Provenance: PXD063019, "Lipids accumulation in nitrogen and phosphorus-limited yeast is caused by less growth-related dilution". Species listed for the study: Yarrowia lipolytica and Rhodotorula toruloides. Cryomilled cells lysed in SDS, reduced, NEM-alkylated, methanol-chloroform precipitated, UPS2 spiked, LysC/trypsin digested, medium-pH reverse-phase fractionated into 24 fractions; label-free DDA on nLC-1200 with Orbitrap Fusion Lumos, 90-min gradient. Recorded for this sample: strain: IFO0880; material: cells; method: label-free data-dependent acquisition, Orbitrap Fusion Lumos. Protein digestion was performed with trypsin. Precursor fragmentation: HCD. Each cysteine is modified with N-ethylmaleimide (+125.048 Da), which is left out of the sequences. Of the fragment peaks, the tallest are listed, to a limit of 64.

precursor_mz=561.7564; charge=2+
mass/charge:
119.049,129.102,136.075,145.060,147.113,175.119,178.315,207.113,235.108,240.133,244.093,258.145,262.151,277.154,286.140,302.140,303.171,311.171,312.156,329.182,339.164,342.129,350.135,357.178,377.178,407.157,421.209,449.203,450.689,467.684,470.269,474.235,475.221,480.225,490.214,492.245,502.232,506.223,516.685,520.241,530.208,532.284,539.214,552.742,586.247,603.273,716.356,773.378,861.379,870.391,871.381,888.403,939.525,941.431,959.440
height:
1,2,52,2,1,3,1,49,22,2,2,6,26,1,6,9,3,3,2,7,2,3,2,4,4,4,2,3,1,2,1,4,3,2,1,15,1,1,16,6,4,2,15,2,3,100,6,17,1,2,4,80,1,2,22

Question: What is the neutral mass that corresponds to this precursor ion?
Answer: 1121.498 Da = 2 × (m/z − 1.00728).

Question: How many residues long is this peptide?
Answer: 10 residues long.

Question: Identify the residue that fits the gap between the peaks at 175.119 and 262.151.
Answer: Subtraction gives 87.032, which matches the residue mass of serine (S) (87.032).

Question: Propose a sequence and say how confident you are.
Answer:
1. YAN[Deamidated]GIPEDSR	almost certain

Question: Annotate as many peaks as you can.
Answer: 603.273: y5 | 888.403: y8 | 136.075: Imm-Y | 207.113: a2 | 262.151: y2 | 235.108: b2 | 959.440: y9 | 773.378: y7 | 492.245: a5 | 302.140: y5 2+ | 716.356: y6 | 520.241: b5 | 286.140: internal N[Deamidated]GI | 357.178: internal AN[Deamidated]GI | 407.157: b4 | 377.178: y3 | 871.381: y8-NH3 | 342.129: internal PED | 586.247: y5-NH3 | 175.119: y1 | 870.391: y8-H2O | 480.225: y9 2+ | 244.093: internal AN[Deamidated]G | 350.135: b3 | 941.431: y9-H2O | 502.232: b5-H2O | 506.223: y4